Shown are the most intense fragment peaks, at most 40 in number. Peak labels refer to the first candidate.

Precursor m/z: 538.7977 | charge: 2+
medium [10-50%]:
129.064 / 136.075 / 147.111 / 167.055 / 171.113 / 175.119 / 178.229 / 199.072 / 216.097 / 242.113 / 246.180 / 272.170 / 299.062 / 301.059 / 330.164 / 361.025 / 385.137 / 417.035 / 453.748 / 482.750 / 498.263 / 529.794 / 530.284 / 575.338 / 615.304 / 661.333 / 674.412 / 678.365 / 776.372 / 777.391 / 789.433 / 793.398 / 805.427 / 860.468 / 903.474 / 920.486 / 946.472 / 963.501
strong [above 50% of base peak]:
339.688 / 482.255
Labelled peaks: 175.119 is y1, 272.170 is y2, 678.365 is y5, 339.688 is y5^2, 793.398 is y6, 453.748 is y7^2, 963.501 is y8, 482.255 is y8^2, 171.113 is b2, 805.427 is b7, 661.333 is y5-NH3, 776.372 is y6-NH3, 946.472 is y8-NH3, 529.794 is p-H2O^2, 530.284 is p-NH3^2, 136.075 is Y immonium
Suggested sequence: IGIDYSRPR, confident
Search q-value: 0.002
Protein: Uncharacterized protein (I4F81_000496, A0ACC3BIZ8)
Neutral mass: 1075.581 Da
Residues the ladder does not order: Y5-R7

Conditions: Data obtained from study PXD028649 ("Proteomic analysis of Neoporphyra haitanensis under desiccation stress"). Sampled organism(s): Pyropia haitanensis. The sample: material: thalli; treatment: hydrated (control). Digested with trypsin. The instrument in this experiment was Orbitrap Fusion Lumos; ions were fragmented by HCD.